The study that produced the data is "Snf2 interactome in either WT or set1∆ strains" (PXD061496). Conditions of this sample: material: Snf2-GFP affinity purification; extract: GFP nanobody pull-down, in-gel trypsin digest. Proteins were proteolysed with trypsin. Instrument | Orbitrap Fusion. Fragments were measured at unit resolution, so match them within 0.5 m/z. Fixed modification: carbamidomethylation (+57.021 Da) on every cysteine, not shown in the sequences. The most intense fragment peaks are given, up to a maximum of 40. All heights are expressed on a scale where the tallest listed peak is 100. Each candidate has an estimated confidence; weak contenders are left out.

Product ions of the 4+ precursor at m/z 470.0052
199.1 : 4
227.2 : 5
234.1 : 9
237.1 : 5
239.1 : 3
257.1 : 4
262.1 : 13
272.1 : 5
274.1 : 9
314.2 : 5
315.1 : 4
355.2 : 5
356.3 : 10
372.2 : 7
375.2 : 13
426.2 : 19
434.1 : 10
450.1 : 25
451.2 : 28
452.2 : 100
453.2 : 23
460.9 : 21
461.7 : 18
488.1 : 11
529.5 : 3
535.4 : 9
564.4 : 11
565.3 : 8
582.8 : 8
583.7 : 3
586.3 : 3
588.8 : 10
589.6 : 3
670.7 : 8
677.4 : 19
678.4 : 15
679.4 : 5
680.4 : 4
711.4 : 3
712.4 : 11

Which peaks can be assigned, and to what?
- 227.2: y(2)-NH3
- 274.1: b(2)
- 355.2: y(3)-NH3
- 372.2: y(3)
- 375.2: b(3)
- 452.2: b(7)++
- 488.1: y(8)++
- 535.4: y(13)+++
- 586.3: y(5)
- 588.8: y(14)+++

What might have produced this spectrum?
ICTYIDHLFQTIKPK (99%)